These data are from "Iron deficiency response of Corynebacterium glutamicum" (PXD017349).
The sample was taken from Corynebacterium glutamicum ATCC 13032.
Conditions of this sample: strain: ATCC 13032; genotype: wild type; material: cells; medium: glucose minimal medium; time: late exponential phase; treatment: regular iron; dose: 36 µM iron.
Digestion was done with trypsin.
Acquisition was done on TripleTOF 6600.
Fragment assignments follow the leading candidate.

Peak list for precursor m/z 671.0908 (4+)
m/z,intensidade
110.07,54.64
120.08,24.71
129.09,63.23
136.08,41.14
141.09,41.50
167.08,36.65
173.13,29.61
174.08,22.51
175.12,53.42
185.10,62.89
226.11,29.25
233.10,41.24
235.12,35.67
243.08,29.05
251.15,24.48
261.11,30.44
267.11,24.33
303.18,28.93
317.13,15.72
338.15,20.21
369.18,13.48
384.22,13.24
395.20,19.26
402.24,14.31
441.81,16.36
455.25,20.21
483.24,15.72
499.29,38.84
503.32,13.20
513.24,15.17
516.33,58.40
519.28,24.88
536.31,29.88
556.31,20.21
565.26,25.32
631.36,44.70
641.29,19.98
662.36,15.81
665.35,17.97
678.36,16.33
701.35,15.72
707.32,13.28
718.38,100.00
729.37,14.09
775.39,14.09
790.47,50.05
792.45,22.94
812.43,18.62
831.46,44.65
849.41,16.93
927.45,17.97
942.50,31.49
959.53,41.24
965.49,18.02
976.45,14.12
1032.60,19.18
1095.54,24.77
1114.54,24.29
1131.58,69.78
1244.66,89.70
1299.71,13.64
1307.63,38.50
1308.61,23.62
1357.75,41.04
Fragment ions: y1 +R 175.12; y4 +NVK 516.33; y5 +D 631.36; y6 +S 718.38; y7 +L 831.46; y8 +Q 959.53; y10 +GD 1131.58; y11 +L 1244.66; y12 +L 1357.75; y14++ +EH 812.43; y4-NH3 499.29; y6-NH3 701.35; y8-NH3 942.50; y10-NH3 1114.54; b2-H2O 243.08; int. AEH 338.15; H immonium 110.07
Top candidate: EMGQNSINLAEHLLGDQLSDNVKR
Probability correct: 90%
Modified residues: none
Molecular formula: C111H185N35O40S
Explained intensity: 40%
Bond coverage: 10 of 23
Protein's organism: Corynebacterium glutamicum
Residues whose order the peaks leave open: E1-A10, E11-H12, G15-D16, N21-K23